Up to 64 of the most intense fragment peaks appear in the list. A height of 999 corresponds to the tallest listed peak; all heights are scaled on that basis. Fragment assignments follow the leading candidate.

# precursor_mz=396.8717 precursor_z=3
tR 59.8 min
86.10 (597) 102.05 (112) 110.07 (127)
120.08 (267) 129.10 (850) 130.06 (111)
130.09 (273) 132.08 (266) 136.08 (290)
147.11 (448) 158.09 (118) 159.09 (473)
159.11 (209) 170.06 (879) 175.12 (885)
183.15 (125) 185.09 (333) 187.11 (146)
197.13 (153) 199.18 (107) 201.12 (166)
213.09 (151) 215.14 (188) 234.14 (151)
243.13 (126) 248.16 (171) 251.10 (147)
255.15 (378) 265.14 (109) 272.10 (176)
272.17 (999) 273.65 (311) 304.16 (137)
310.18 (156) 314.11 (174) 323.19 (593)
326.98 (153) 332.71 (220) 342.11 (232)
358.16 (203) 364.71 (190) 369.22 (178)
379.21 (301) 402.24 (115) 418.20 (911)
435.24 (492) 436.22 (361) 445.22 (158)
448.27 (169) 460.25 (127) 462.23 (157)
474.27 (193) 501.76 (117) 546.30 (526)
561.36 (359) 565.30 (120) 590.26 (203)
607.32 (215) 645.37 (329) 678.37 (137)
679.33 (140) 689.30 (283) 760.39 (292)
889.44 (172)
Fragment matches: 175.12 is y1 +R, 304.16 is y2 +E, 418.20 is y3 +N, 546.30 is y4 +K, 273.65 is y4++, 645.37 is y5 +V, 323.19 is y5++, 760.39 is y6 +D, 889.44 is y7 +E, 445.22 is y7++, 501.76 is y8++ +I, 158.09 is y1-NH3, 265.14 is y4-NH3++, 436.22 is y7-H2O++, 272.17 is a2, 358.16 is internal-IED, 86.10 is immonium L/I, 102.05 is immonium E, 159.09 is immonium W
Candidate: WIEDVKNER
Estimated confidence: confident
Precursor mass error: -0.2 ppm

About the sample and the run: Sample details: organism: Saccharomyces cerevisiae. Digestion: trypsin. Fragmentation used: HCD.